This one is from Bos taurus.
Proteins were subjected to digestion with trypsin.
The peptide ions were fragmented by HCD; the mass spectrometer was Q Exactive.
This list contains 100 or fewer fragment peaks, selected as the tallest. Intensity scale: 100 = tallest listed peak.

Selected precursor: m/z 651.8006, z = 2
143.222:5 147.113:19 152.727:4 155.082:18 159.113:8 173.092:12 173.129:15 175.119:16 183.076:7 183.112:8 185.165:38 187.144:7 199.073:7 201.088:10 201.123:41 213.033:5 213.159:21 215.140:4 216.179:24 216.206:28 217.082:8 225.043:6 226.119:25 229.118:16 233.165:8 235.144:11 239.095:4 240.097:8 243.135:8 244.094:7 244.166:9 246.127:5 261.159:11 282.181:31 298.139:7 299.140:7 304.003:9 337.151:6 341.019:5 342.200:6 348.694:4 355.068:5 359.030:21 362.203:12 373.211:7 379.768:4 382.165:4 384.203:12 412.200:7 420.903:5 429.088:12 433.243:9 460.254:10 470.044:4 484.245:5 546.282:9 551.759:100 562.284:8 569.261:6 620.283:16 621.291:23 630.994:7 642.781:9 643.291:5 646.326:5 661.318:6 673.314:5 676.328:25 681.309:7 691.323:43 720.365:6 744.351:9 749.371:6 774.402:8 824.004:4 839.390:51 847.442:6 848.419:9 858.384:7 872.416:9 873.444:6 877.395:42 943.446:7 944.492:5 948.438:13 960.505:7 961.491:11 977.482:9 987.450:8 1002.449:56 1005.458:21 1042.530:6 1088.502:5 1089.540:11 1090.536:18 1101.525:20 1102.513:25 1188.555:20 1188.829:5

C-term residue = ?
Arginine, R.

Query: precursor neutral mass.
1301.587 Da, from (m/z − 1.00728) × 2.

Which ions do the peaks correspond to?
* 175.119 = y1
* 460.254 = y4
* 620.283 = y5
* 691.323 = y6
* 877.395 = y7
* 948.438 = y8
* 1005.458 = y9
* 1102.513 = y10
* 551.759 = y10²⁺
* 201.088 = b2
* 298.139 = b3
* 673.314 = y6-H2O
* 987.450 = y9-H2O
* 183.076 = b2-H2O
* 337.151 = b4-H2O
* 173.092 = a2
* 643.291 = p-NH3²⁺
* 226.119 = int. APG
* 412.200 = int. PGAW

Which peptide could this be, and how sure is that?
EAPGAWAC[Carbamidomethyl]GVER [99%]
Probable second peptide in the scan: ISVYYNEATGGK, charge 2, m/z 651.32; its peaks: y1 147.113, b2 201.123, y4 362.203, y5 433.243, y6 562.284, y7 676.328, y8 839.390, y9 1002.449, y10 1101.525, y11 1188.555